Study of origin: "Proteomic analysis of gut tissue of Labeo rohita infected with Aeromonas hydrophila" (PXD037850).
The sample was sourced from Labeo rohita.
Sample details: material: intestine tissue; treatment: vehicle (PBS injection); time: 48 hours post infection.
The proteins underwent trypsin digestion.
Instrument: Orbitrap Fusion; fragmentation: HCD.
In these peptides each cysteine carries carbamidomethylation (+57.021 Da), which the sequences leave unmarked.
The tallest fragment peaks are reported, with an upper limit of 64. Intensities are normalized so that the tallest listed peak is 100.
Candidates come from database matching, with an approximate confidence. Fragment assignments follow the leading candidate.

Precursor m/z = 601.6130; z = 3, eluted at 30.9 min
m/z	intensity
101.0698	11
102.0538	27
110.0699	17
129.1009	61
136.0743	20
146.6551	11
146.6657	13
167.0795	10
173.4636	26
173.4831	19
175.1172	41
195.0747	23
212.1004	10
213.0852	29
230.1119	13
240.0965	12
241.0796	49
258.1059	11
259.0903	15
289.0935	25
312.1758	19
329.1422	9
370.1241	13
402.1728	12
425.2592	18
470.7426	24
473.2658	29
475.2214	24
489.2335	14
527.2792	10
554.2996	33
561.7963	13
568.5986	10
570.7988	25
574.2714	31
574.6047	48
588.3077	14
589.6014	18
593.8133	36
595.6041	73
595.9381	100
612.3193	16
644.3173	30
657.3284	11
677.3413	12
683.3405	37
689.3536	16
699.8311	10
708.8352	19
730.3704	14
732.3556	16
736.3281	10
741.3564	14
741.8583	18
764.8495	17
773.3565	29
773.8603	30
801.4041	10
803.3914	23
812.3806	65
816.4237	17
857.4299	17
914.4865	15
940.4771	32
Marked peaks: a1 at 101.07, Imm-E at 102.05, Imm-H at 110.07, y1 at 175.12, a2 at 230.11, b2-H2O at 240.10, b2-NH3 at 241.08, b2 at 258.11, int(EE) at 259.09, y2 at 312.18, b3-NH3 at 370.12, y3 at 425.26, y7(2+) at 470.74, y8(2+) at 527.28, y4 at 554.30, y9-H2O(2+) at 561.80, y9(2+) at 570.80, p-H2O(3+) at 595.60, p-H2O(3+) 13C at 595.94, y10-CH4SO(2+) at 612.32, y10(2+) at 644.32, y5 at 683.34, y11-H2O(2+) at 699.83, y11(2+) at 708.84, y12-CH4SO(2+) at 741.36, y12-CH4SO(2+) 13C at 741.86, y12-NH3(2+) at 764.85, y12(2+) at 773.36, y12(2+) 13C at 773.86, y6 at 812.38, y7 at 940.48
Possible peptides:
1. QEEEM[+15.9949]SLKEEELHR (confidence 0.99)
Formula: C73H119N21O30S; Theoretical neutral mass: 1801.8152 Da; Precursor mass error: +1.1 ppm; Intensity explained: 56%; Cleavages seen: 12 of 13; Taxon: Labeo rohita; Stretches of unproven order: Q1-E2